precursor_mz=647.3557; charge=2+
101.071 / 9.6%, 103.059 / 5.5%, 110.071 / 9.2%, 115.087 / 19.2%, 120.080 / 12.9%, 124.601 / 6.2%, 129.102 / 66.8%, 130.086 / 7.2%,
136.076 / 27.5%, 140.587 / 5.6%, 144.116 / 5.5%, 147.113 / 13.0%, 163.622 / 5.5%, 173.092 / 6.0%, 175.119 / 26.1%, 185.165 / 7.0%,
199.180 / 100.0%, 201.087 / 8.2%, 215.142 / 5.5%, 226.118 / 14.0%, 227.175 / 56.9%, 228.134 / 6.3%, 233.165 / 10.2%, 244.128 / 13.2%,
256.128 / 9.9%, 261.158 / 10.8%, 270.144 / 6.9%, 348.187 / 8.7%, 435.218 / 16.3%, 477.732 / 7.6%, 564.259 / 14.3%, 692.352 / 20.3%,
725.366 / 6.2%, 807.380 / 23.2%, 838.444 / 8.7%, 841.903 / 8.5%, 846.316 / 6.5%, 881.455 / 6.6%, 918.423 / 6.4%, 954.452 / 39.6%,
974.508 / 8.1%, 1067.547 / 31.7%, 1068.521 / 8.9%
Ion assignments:
y1 +K 147.11
y2 +N 261.16
y3 +S 348.19
y4 +S 435.22
y5 +E 564.26
y6 +K 692.35
y7 +D 807.38
y8 +F 954.45
y8²⁺ 477.73
y9 +I 1067.55
b2 +LI 227.18
y1-H2O 129.10
y1-NH3 130.09
y2-NH3 244.13
a2 199.18
imm. F 120.08
Proposed sequence: LIIFDKESSNK
Estimated confidence: very strong
Monoisotopic mass: 1292.6976 Da; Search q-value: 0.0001; Precursor neutral mass: 1292.697 Da

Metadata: Digest: trypsin. Tandem mass spectra were obtained on Q Exactive by means of HCD fragmentation.